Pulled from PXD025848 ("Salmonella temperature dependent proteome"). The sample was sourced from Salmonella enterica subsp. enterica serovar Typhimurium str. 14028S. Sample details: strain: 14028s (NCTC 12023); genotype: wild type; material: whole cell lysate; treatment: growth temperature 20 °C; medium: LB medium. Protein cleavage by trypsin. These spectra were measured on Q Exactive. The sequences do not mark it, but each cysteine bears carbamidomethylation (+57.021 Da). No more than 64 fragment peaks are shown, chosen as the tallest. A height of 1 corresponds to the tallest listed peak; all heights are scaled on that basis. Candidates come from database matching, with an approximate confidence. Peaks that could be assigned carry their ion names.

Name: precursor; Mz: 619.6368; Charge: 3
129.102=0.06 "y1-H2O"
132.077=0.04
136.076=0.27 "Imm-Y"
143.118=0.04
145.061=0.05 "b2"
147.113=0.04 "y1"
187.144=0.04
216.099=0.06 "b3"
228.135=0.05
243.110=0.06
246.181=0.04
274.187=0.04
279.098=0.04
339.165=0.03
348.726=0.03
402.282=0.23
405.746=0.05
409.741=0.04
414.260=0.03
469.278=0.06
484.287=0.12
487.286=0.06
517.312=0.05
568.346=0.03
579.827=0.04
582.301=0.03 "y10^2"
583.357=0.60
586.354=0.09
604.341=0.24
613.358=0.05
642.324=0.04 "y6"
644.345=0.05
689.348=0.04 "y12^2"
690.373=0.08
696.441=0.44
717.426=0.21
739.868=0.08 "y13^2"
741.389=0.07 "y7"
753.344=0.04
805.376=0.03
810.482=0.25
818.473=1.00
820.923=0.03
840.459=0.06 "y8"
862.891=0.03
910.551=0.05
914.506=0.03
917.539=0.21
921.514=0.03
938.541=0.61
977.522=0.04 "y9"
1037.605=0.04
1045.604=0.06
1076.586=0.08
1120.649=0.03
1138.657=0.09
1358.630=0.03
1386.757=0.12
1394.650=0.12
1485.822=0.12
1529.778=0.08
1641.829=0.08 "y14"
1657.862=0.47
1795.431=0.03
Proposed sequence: SGAYTVDWHVVSVDGHK
How sure: very likely
Molecular formula: C83H121N23O26
Calculated mass: 1855.8853 Da
Mass error: +1.8 ppm
Explained intensity: 12%
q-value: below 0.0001
Stretches of unproven order: S1-G2, V6-D7, S12-H16
Probably co-isolated: RIDVVINQVTISDVRK [z=3] - 402.282: y3 | 484.287: b4 | 517.312: y4 | 583.357: b5 | 604.341: y5 | 696.441: b6 | 717.426: y6 | 810.482: b7 | 818.473: y7 | 917.539: y8 | 938.541: b8 | 1037.605: b9 | 1045.604: y9 | 1138.657: b10